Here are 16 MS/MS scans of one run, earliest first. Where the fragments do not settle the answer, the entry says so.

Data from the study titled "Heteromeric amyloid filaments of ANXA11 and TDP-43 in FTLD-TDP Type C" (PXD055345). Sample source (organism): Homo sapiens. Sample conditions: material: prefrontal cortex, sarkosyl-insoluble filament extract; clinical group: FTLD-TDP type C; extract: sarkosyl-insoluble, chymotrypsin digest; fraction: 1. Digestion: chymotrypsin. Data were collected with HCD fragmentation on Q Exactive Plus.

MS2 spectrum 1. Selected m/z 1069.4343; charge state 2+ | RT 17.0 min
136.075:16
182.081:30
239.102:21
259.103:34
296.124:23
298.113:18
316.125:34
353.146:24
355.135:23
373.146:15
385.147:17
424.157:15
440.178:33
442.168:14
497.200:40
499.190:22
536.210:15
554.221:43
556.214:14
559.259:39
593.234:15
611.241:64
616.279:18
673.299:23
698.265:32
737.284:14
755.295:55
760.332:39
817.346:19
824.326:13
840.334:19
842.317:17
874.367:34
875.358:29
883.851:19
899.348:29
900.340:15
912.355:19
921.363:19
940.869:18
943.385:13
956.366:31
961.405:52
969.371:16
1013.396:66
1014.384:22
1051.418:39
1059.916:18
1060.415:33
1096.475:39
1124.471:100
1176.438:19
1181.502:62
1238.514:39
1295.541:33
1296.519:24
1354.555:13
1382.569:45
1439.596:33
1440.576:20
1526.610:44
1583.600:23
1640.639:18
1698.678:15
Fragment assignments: y1 +Y 182.081, y2 +G 239.102, y3 +G 296.124, y4 +G 353.146, y5 +S 440.178, y6 +G 497.200, y7 +G 554.221, y8 +G 611.241, y9 +S 698.265, y10 +G 755.295, y11 +S 842.317, y12 +G 899.348, y13 +G 956.366, y14 +G 1013.396, y15 +Y 1176.438, b4 259.103, b5 +G 316.125, b7 +SR 559.259, b8 +G 616.279, b9 +G 673.299, b10 +S 760.332, b11 +G 817.346, b12 +G 874.367, b13 +S 961.405, b14 +Y 1124.471, b15 +G 1181.502, b16 +G 1238.514, b17 +G 1295.541, b18 +S 1382.569, b19 +G 1439.596, b20 +S 1526.610, b22 +GG 1640.639, b25++ +GSG 921.363, y7-H2O 536.210, y8-H2O 593.234, y10-H2O 737.284, y11-H2O 824.326, b5-H2O 298.113, b6-H2O 385.147, b13-H2O 943.385, b23-H2O++ 840.334, b24-H2O++ 883.851, b25-H2O++ 912.355, b26-H2O++ 940.869, a14 1096.475, prec-H2O++ 1059.916, prec-NH3++ 1060.415, imm. Y 136.075
Peptide call: GGGSGSRGGSGGSYGGGSGSGGGSGGGY with an M+1 precursor
Conf.: confident
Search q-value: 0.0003

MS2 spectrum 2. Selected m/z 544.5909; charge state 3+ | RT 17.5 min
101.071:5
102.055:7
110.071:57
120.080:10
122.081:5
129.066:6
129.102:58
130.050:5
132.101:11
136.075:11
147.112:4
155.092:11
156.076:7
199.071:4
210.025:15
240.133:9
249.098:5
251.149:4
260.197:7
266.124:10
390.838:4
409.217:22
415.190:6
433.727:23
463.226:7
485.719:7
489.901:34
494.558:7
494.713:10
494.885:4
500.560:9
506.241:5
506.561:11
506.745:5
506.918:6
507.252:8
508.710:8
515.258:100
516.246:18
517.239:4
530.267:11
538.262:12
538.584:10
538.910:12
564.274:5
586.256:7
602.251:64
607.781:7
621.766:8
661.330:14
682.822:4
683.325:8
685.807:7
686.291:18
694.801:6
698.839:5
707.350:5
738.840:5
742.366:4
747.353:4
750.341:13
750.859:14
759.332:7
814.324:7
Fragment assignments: y4 564.274, y5 +P 661.330, y6++ +R 409.217, y8++ +PD 515.258, y11+++ +SRD 463.226, y12+++ +E 506.241, b5 602.251, b7 +PD 814.324, b8++ +R 485.719, y8-NH3++ 506.745, y12-NH3++ 750.341, prec-NH3+++ 538.584, imm. E 102.055, imm. Y 136.075, y8-NH3++ iso1 507.252
Peptide call: NESRDPDRPPERY with an M+1 precursor
Conf.: fairly confident
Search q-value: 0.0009

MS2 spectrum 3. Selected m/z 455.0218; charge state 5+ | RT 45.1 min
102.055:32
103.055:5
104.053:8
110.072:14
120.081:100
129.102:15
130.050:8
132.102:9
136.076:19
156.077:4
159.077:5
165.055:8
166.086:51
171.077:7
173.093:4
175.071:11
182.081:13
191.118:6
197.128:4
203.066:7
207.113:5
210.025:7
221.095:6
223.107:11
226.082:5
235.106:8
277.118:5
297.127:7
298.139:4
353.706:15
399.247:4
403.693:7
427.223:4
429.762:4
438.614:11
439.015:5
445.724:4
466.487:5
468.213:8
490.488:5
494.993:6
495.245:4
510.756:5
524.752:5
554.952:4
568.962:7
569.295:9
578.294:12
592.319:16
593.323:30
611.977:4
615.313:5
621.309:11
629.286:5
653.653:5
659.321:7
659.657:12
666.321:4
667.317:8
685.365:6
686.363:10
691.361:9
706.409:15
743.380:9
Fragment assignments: y1 +F 166.086, y16+++ 667.317, b3 +RNK 399.247, b5 +YE 691.361, b6++ +D 403.693, b7++ +E 468.213, b8++ +I 524.752, b14+++ 578.294, b15+++ +E 621.309, b16+++ +N 659.321, y2-H2O 277.118, b3-H2O++ 191.118, imm. E 102.055, imm. F 120.081, imm. Y 136.076, b16+++ iso1 659.657
Peptide call: RNKYEDEINKRTNAENEF with an M+1 precursor
Conf.: confident
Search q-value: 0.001

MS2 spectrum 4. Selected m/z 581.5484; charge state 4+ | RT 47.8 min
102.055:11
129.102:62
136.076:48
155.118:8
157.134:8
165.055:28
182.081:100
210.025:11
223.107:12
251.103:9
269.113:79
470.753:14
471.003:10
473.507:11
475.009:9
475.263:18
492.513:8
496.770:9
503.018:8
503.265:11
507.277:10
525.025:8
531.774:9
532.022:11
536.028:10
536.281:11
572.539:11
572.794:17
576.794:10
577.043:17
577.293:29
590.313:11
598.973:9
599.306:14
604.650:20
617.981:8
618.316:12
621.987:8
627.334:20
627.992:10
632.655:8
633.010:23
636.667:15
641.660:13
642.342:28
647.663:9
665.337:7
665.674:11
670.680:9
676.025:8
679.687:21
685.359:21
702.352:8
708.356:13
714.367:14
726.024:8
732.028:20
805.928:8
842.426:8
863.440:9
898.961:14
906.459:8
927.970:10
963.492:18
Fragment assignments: y1 +Y 182.081, y2 +S 269.113, y17+++ 665.337, y18+++ +E 708.356, y19+++ +A 732.028, b12++ 714.367, b16+++ 604.650, b17+++ +L 642.342, b18+++ +E 685.359, y2-H2O 251.103, prec-H2O++++ 576.794, prec-NH3++++ 577.043, imm. E 102.055, imm. Y 136.076, prec-NH3++++ iso1 577.293, y17+++ iso1 665.674
Peptide call: KAEDEVQRERVSAKNALESY with an M+1 precursor
Conf.: fairly confident
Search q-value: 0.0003

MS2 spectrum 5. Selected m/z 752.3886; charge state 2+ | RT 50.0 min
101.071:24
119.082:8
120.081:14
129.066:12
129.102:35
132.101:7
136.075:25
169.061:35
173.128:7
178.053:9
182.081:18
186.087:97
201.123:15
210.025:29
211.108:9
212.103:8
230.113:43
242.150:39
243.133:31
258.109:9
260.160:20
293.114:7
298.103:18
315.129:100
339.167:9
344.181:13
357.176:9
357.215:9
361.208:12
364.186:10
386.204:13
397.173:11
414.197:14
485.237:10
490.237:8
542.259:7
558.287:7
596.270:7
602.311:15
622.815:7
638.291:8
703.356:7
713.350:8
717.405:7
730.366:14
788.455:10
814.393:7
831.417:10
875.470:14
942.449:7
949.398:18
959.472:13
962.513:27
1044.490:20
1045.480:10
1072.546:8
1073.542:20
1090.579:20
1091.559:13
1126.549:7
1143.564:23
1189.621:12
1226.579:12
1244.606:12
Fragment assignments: y1 +L 132.101, y2 +Q 260.160, y3 +T 361.208, y6 +KEV 717.405, y7 +A 788.455, y8 +S 875.470, y9 +S 962.513, y10 +Q 1090.579, y11 +V 1189.621, b2 +GQ 186.087, b3 +E 315.129, b4 +V 414.197, b5 +Q 542.259, b10 1044.490, b11 +V 1143.564, b12 +T 1244.606, b12++ 622.815, y2-H2O 242.150, y2-NH3 243.133, y3-NH3 344.181, y10-H2O 1072.546, y10-NH3 1073.542, b2-NH3 169.061, b3-NH3 298.103, b4-NH3 397.173, b11-NH3 1126.549, b12-H2O 1226.579, a4 386.204, VT-CO internal 173.128, VT internal 201.123, TQ-H2O internal 212.103, TQ internal 230.113, QE internal 258.109, QEV-H2O internal 339.167, QEV internal 357.176, KEV internal 357.215, QEVQ internal 485.237, imm. Q 101.071
Peptide call: GQEVQSSAKEVTQL
Conf.: confident
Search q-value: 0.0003

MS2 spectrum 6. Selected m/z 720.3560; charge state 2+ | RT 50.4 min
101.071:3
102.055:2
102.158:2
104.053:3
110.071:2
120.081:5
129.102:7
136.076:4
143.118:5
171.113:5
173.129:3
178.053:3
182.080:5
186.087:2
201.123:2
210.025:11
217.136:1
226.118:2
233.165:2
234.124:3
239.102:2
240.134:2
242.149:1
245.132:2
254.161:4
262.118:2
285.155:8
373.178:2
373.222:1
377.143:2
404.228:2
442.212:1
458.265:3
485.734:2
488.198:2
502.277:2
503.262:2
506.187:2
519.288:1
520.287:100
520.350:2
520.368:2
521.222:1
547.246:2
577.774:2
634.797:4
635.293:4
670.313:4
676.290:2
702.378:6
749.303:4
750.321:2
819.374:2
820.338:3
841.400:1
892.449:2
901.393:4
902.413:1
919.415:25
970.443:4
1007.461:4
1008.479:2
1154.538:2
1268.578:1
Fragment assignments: y4 520.287, y7 +EKD 892.449, y8 +D 1007.461, y9 +F 1154.538, y9++ 577.774, y10 +N 1268.578, y10++ 634.797, y11++ +A 670.313, b2 +VA 171.113, b3 +N 285.155, b5 +FD 547.246, b6 +E 676.290, b8 +KD 919.415, y4-H2O 502.277, y4-NH3 503.262, b8-H2O 901.393, a2 143.118, AN internal 186.087, NF-CO internal 234.124, PR internal 254.161, NF internal 262.118, NFD internal 377.143, DEKD internal 488.198, NFDE internal 506.187, imm. E 102.055, imm. F 120.081, y10++ iso1 635.293
Peptide call: VANFDEKDPRTF with an M+1 precursor
Conf.: confident
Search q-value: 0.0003

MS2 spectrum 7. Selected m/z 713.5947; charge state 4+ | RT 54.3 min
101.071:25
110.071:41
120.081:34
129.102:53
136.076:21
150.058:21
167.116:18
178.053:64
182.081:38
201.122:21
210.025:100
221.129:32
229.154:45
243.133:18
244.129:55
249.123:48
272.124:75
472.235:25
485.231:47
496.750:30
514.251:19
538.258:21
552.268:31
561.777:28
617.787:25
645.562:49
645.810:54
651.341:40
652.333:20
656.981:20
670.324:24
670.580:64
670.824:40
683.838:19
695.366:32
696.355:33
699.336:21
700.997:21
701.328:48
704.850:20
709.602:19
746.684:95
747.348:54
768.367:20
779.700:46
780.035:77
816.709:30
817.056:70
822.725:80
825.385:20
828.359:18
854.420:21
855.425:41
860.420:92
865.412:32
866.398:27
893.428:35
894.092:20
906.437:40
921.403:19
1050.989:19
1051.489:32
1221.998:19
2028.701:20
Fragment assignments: y4 538.258, y5 +I 651.341, y7 +GF 855.425, y8++ +H 496.750, y13++ 825.385, y17++ 1050.989, y17+++ 700.997, y18+++ +H 746.684, y19+++ +V 779.700, y20+++ +E 822.725, y21+++ +I 860.420, y21++++ 645.562, y22+++ +V 893.428, b3 +GDV 272.124, b5 +IE 514.251, b15++ 865.412, y9-H2O++ 552.268, a3 244.129, imm. Q 101.071, imm. H 110.071, imm. F 120.081, y21++++ iso1 645.810, y17+++ iso1 701.328, y19+++ iso1 780.035, y17++ iso1 1051.489
Peptide call: GDVIEVHGKHEERQDEHGFISREF with an M+1 precursor
Conf.: confident
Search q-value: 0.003

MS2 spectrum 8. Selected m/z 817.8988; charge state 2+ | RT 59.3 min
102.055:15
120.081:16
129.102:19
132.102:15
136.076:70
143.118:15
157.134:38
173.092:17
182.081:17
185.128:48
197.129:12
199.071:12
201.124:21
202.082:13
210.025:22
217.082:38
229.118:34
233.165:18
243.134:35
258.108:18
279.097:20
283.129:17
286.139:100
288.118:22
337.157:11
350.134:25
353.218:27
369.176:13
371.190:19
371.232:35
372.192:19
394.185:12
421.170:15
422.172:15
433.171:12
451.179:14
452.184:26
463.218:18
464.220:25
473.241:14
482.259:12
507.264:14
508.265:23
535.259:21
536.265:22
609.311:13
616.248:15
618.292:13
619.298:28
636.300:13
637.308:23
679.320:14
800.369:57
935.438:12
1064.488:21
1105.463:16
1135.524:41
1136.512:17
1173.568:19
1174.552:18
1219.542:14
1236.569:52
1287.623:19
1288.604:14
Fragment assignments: y1 +L 132.102, y8 935.438, y9 +E 1064.488, y10 +A 1135.524, y11 +T 1236.569, b2 +LD 229.118, b3 +G 286.139, b11 1173.568, b12 +N 1287.623, y2-H2O 243.134, y11-NH3 1219.542, b5-H2O 482.259, b13-NH3++ 679.320, a2 201.124, imm. E 102.055
Peptide call: LDGLTAERTSQ(+0.98)NSEL
Conf.: leaning
Alternative assignments: LDGLTAERTSQN(+0.98)SEL (doubtful)
The fragments leave the site open.

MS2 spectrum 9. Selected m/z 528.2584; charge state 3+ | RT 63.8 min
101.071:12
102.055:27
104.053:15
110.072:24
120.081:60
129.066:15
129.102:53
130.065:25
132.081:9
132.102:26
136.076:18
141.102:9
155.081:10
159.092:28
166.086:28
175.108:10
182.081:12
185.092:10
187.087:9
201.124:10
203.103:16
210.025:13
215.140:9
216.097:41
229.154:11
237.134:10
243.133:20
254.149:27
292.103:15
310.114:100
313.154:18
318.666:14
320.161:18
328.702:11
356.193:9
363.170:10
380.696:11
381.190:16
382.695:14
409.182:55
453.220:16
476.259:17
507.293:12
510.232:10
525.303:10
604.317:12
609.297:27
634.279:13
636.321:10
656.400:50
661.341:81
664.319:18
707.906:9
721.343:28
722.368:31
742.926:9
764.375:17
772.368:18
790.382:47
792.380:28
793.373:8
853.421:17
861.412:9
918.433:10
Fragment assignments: y1 +F 166.086, y3 +PG 320.161, y4 +R 476.259, y5 +Q 604.317, y6 +G 661.341, y7 +E 790.382, y8 +A 861.412, y9 +G 918.433, b5 664.319, b6 +G 721.343, b7 +A 792.380, y7-H2O 772.368, a5 636.321, imm. Q 101.071, imm. E 102.055, imm. F 120.081, imm. W 159.092
Peptide call: SRFSWGAEGQRPGF with an M+1 precursor
Conf.: confident
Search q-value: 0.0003

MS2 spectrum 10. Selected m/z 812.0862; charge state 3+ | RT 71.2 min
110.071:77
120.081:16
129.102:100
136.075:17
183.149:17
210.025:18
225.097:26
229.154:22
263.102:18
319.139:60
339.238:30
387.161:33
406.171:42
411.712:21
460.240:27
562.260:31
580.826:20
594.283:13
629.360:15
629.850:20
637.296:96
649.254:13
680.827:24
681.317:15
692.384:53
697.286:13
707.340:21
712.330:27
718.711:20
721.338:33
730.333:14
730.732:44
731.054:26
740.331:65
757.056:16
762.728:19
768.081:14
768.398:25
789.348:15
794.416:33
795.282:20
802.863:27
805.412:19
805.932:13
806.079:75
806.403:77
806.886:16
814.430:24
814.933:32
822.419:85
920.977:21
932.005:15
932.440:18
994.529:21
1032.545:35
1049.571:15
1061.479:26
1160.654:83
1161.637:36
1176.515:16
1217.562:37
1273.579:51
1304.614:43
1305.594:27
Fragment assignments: y5 594.283, y10 1176.515, y11 +P 1273.579, y11++ 637.296, y14++ +PIK 806.403, b8 822.419, b8++ 411.712, b9++ +P 460.240, b10 +I 1032.545, b11 +K 1160.654, b11++ 580.826, b12++ +P 629.360, b15++ +PC(+57.02)I 814.430, y2-NH3 263.102, y7-NH3 789.348, y9-H2O 1061.479, b15-NH3++ 805.932, a8 794.416, prec-NH3+++ 806.079, PIK internal 339.238, imm. H 110.071, imm. F 120.081, b15++ iso1 814.933
Peptide call: HRSGSPTVPIKPPC(+57.02)IPN(+0.98)GKENF with an M+1 precursor
Conf.: fairly confident

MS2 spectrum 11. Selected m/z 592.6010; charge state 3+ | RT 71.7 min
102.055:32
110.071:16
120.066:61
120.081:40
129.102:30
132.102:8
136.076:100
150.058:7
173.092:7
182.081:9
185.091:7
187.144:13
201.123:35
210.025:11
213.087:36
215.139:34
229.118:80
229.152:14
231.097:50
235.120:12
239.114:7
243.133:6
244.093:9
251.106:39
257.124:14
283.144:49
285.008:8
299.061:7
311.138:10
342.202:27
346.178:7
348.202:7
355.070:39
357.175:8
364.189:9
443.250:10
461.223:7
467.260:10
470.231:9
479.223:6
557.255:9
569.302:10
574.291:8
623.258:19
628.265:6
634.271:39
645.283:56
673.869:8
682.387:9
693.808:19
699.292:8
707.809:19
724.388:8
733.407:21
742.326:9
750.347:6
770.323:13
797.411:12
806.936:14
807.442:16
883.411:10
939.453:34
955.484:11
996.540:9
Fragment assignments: y1 +T 120.066, b2 +AT 173.092, b6 645.283, b11++ 634.271, b12++ +F 707.809, y1-H2O 102.055, y2-H2O 231.097, y9-H2O++ 557.255, b12-NH3++ 699.292, PHL internal 348.202, PHLC(+57.02)D internal 623.258, PHLC(+57.02)DF internal 770.323, imm. H 110.071, imm. F 120.081
Peptide call: ATDKNDPHLC(+57.02)DFIET
Conf.: fairly confident
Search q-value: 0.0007

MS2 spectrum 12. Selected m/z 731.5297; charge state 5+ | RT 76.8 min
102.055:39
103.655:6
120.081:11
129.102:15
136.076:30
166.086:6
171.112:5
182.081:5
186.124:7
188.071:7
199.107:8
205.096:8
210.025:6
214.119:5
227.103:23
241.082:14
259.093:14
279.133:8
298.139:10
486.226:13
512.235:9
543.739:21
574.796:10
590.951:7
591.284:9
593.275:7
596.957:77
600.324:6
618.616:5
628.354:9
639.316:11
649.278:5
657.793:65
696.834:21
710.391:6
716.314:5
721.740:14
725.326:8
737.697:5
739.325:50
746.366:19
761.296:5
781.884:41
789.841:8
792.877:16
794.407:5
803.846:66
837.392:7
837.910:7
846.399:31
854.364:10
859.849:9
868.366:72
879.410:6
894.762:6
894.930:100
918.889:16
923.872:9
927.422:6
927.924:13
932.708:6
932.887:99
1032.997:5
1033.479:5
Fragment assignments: y1 +W 205.096, y6 879.410, y9++ +GLV 574.796, y10++ +E 639.316, y11++ +D 696.834, y12++ +V 746.366, y13++ +A 781.884, y14++ +E 846.399, y15++ +P 894.930, y15+++ 596.957, b7++ 486.226, b8++ +D 543.739, b9++ +V 593.275, b10++ +E 657.793, b11++ +Y 739.325, b12++ +E 803.846, b13++ +E 868.366, b14++ +E 932.887, y14-H2O++ 837.392, b10-NH3++ 649.278, b13-NH3++ 859.849, AV internal 171.112, EP-CO internal 199.107, EP internal 227.103, EE-H2O internal 241.082, EE internal 259.093, PEA internal 298.139, PEAVD internal 512.235, imm. E 102.055, imm. Y 136.076
Peptide call: NERHRYDDVEYEEEPEAVDEGLVRKC(+57.02)TEW with an M+1 precursor
Conf.: confident
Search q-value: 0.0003

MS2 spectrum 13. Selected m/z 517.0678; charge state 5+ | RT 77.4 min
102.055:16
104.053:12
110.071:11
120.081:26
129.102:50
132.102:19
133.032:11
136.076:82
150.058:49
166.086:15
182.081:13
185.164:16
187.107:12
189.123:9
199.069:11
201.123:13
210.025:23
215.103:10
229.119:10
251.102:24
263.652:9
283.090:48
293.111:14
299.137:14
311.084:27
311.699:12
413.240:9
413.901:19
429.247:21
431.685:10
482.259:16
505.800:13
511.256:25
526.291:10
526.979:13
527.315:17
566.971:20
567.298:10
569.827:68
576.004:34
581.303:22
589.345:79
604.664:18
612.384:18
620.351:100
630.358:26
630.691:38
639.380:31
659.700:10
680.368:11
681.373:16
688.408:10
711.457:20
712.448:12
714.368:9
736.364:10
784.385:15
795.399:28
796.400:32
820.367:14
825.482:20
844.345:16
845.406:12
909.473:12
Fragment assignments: y1 +Y 182.081, y5++ 311.699, y8++ +PED 482.259, y15+++ 566.971, y16+++ +L 604.664, b2 +VD 215.103, a2 187.107, imm. E 102.055, imm. H 110.071, imm. Y 136.076
Peptide call: VDYYEVLGVQRHASPEDIKKAY with an M+1 precursor
Conf.: leaning

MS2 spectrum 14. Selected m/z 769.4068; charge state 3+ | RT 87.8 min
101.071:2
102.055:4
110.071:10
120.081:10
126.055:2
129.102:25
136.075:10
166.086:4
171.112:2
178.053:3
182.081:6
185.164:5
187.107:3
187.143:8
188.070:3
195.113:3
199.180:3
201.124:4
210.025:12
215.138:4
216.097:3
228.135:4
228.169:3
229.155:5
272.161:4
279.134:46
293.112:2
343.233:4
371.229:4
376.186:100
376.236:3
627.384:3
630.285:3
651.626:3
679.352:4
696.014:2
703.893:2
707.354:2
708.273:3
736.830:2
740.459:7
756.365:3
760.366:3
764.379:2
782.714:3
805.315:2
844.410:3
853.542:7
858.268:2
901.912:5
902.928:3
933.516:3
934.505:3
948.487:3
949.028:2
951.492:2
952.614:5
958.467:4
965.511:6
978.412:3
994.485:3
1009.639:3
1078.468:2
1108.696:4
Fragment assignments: y1 +Y 182.081, y2 +P 279.134, y3 +P 376.186, b2 +TL 215.138, b3 +G 272.161, b4 +V 371.229, b6 +KQ 627.384, b7 +L 740.459, b8 +I 853.542, b9 +V 952.614, b10 +G 1009.639, b11 +V 1108.696, b18++ 965.511, a2 187.143, a4 343.233, LG internal 171.112, PP internal 195.113, VK internal 228.169, imm. Q 101.071, imm. E 102.055, imm. Y 136.075
Peptide call: TLGVKQLIVGVNKM(+15.99)DSTEPPY with an M+1 precursor
Conf.: confident
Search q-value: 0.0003

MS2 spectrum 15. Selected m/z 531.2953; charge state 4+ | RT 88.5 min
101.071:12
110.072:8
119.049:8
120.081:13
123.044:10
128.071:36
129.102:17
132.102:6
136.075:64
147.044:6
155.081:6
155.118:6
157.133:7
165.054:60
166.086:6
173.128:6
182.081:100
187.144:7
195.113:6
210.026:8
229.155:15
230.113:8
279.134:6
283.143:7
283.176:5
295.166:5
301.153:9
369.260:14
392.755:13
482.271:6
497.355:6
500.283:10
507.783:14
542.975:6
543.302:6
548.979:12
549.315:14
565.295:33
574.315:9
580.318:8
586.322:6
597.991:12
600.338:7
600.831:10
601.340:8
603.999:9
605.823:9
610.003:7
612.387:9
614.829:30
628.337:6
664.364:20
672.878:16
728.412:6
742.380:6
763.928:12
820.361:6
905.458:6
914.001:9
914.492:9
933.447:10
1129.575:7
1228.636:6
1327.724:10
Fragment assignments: y1 +Y 182.081, y2 +I 295.166, b3 +RIV 369.260, b4 +K 497.355, b5 +D 612.387, b9++ 507.783, b10 +D 1129.575, b10++ 565.295, b11++ +V 614.829, b12 +V 1327.724, b12++ 664.364, b13++ +K 728.412, b14++ +A 763.928, b15+++ +T 543.302, b17++ +QA 914.001, b11-H2O++ 605.823, TQ internal 230.113, imm. Q 101.071, imm. Y 136.075
Peptide call: RIVKDSLSDDVVKATQAIY with an M+1 precursor
Conf.: confident
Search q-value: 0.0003

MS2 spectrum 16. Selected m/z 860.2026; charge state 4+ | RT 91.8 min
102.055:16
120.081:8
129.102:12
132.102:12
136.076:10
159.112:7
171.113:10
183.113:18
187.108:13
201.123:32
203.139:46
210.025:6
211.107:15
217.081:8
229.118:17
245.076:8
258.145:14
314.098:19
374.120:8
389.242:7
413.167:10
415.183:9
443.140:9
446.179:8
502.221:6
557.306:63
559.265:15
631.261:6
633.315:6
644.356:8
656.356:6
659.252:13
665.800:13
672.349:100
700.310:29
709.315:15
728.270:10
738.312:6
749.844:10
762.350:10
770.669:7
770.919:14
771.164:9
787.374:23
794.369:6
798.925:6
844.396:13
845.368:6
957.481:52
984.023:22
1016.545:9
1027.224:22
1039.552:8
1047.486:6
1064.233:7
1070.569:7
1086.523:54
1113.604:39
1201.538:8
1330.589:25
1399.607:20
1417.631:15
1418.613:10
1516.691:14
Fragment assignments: y8 1016.545, y9 +P 1113.604, y9++ 557.306, y13++ 770.919, y27+++ 1027.224, y27++++ 770.669, b2 +EV 229.118, b2-H2O 211.107, a1 102.055, a2 201.123, imm. F 120.081
Peptide call: EVEPSDTIENVKAKIQDKEGIPPDQQRLIF with an M+1 precursor
Conf.: tentative
Alternative assignments: EVEPSDTIEN(+0.98)VKAKIQDKEGIPPDQQRLIF (doubtful)
Deamidation and a 13C precursor both add about 1 Da.